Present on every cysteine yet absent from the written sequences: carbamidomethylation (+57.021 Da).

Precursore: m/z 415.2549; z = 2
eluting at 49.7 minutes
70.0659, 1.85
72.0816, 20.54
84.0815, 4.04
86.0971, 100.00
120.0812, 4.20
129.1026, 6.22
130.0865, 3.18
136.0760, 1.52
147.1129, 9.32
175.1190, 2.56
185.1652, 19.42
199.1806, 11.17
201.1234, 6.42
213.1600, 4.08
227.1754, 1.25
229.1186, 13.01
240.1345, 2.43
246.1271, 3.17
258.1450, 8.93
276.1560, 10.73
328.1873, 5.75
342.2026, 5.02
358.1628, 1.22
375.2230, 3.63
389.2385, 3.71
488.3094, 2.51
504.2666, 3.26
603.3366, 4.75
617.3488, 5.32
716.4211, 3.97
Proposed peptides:
1) LLDLVEK 0.80
2) LVIDIEK 0.10
Observed mass: 828.495 Da
Explained peaks, assuming the first:
70.0659, 1.85 "?"
72.0816, 20.54 "imm(V)"
84.0815, 4.04 "imm(K-NH3)"
86.0971, 100.00 "imm(L/I)"
120.0812, 4.20 "?"
129.1026, 6.22 "y1-H2O"
130.0865, 3.18 "y1-NH3"
136.0760, 1.52 "?"
147.1129, 9.32 "y1"
175.1190, 2.56 "?"
185.1652, 19.42 "LV-CO internal"
199.1806, 11.17 "a2"
201.1234, 6.42 "LD-CO internal"
213.1600, 4.08 "LV internal"
227.1754, 1.25 "b2"
229.1186, 13.01 "LD internal"
240.1345, 2.43 "?"
246.1271, 3.17 "?"
258.1450, 8.93 "y2-H2O"
276.1560, 10.73 "y2"
328.1873, 5.75 "DLV internal"
342.2026, 5.02 "b3"
358.1628, 1.22 "?"
375.2230, 3.63 "y3"
389.2385, 3.71 "?"
488.3094, 2.51 "y4"
504.2666, 3.26 "?"
603.3366, 4.75 "y5"
617.3488, 5.32 "?"
716.4211, 3.97 "y6"

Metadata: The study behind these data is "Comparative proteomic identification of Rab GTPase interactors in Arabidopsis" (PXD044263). The sample is from Arabidopsis thaliana. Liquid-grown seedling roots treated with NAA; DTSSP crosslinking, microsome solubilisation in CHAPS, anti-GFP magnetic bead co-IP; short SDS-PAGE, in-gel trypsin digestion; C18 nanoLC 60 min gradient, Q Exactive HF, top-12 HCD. The sample: strain: Col-0; material: roots; treatment: naphthyl acetic acid; dose: 5 µM; time: 3 days after treatment (17 days growth); medium: 0.3x Murashige and Skoog, 1% sucrose, liquid; extract: anti-GFP co-immunoprecipitation of crosslinked microsomes. Digested with trypsin.